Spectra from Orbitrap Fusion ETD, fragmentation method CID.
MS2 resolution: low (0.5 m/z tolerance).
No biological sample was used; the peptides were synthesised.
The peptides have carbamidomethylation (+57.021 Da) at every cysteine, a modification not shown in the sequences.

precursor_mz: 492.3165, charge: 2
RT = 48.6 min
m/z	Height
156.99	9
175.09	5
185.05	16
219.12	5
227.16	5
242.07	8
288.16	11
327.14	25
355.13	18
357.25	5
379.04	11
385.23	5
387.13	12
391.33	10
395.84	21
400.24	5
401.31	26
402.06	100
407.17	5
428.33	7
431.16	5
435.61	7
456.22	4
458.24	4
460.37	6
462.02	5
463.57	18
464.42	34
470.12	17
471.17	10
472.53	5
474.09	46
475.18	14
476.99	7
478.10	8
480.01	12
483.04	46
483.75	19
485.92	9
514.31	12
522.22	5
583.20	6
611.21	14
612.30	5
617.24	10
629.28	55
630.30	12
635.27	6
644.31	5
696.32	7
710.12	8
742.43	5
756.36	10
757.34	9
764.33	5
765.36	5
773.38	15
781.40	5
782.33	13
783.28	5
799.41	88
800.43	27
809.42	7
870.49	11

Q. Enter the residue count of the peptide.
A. 9 residues long.

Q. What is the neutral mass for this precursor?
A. From (m/z − 1.00728) × 2 we get 982.618 Da.

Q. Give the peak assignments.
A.
175.09 y1+ +R
288.16 y2+ +L
401.31 y3+ +I
514.31 y4+ +L
629.28 y5+ +D
742.43 y6+ +I
799.41 y7+ +G
400.24 y7++
870.49 y8+ +A
185.05 b2+ +LA
242.07 b3+ +G
355.13 b4+ +I
470.12 b5+ +D
583.20 b6+ +L
696.32 b7+ +I
809.42 b8+ +L
327.14 a4+
156.99 a2+ or y1-H2O+
483.04 precursor-H2O++
630.30 y5+ 13C
800.43 y7+ 13C

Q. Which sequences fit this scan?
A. {"LAGIDLILR": "99%"}

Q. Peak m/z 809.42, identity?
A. m/z 809.42 is identified as b8+, representing the first 8 residues (LAGIDLIL), charge 1+.

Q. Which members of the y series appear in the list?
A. y1, y2, y3, y4, y5, y6, y7 and y8.